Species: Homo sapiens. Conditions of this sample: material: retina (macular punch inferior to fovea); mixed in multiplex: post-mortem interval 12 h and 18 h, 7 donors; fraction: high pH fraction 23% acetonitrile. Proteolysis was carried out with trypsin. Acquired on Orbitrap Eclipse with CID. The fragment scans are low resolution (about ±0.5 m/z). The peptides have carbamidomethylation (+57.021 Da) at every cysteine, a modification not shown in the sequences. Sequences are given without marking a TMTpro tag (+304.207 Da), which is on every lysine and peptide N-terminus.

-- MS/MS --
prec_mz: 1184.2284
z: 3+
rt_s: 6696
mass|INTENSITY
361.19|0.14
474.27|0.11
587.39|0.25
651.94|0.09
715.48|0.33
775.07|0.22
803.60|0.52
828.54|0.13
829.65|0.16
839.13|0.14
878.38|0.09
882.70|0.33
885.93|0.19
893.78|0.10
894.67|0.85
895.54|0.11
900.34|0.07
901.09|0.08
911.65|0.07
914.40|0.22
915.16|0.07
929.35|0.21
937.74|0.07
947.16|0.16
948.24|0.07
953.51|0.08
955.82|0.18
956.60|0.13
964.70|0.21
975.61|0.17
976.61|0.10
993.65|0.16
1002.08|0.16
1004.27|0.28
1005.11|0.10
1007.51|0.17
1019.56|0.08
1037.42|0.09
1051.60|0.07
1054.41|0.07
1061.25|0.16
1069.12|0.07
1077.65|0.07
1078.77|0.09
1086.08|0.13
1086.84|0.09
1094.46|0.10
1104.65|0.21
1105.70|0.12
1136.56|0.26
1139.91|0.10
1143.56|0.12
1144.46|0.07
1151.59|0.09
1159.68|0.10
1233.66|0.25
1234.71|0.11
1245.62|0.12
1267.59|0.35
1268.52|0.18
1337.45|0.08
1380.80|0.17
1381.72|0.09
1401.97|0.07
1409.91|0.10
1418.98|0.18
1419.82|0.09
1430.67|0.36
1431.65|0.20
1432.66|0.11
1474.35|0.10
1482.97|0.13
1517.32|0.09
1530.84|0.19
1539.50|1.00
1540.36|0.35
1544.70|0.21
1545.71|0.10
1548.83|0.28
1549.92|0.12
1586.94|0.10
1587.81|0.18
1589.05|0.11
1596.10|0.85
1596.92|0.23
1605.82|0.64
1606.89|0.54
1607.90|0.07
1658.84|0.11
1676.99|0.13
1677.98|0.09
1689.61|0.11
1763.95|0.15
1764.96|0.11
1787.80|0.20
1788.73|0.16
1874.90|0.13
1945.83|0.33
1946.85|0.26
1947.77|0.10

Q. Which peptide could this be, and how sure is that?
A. AGQSTEEEMYNNESAGPAFEEFLQLLGER (0.99)

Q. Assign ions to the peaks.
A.
| m/z | ion |
|---|---|
| 361.19 | y_3 |
| 474.27 | y_4 |
| 587.39 | y_5 |
| 715.48 | y_6 |
| 775.07 | y_13^2+ |
| 803.60 | y_14^2+ |
| 828.54 | y_7 |
| 839.13 | y_15^2+ |
| 878.38 | b_6 |
| 882.70 | y_16^2+ |
| 894.67 | b_13^2+ |
| 947.16 | y_17^2+ |
| 975.61 | y_8 |
| 976.61 | y_8 isotope |
| 1002.08 | b_16^2+ |
| 1004.27 | y_18^2+ |
| 1007.51 | b_7 |
| 1061.25 | y_19^2+ |
| 1086.08 | b_18^2+ |
| 1104.65 | y_9 |
| 1105.70 | y_9 isotope |
| 1136.56 | b_8 |
| 1159.68 | b_19^2+ |
| 1233.66 | y_10 |
| 1234.71 | y_10 isotope |
| 1267.59 | b_9 |
| 1268.52 | b_9 isotope |
| 1337.45 | y_23^2+ |
| 1380.80 | y_11 |
| 1381.72 | y_11 isotope |
| 1401.97 | y_24^2+ |
| 1418.98 | b_23^2+ |
| 1430.67 | b_10 |
| 1431.65 | b_10 isotope |
| 1482.97 | b_24^2+ |
| 1539.50 | b_25^2+ |
| 1544.70 | b_11 |
| 1545.71 | b_11 isotope |
| 1548.83 | y_13 |
| 1549.92 | y_13 isotope |
| 1586.94 | b_26-H2O^2+ |
| 1596.10 | b_26^2+ |
| 1605.82 | y_14 |
| 1606.89 | y_14 isotope |
| 1658.84 | b_12 or y_15-H2O |
| 1676.99 | y_15 |
| 1677.98 | y_15 isotope |
| 1763.95 | y_16 |
| 1764.96 | y_16 isotope |
| 1787.80 | b_13 |
| 1788.73 | b_13 isotope |
| 1874.90 | b_14 or y_17-H2O |
| 1945.83 | b_15 |
| 1946.85 | b_15 isotope |

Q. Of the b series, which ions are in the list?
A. b6, b7, b8, b9, b10, b11, b13, b15, b16, b18, b19, b23, b24, b25 and b26.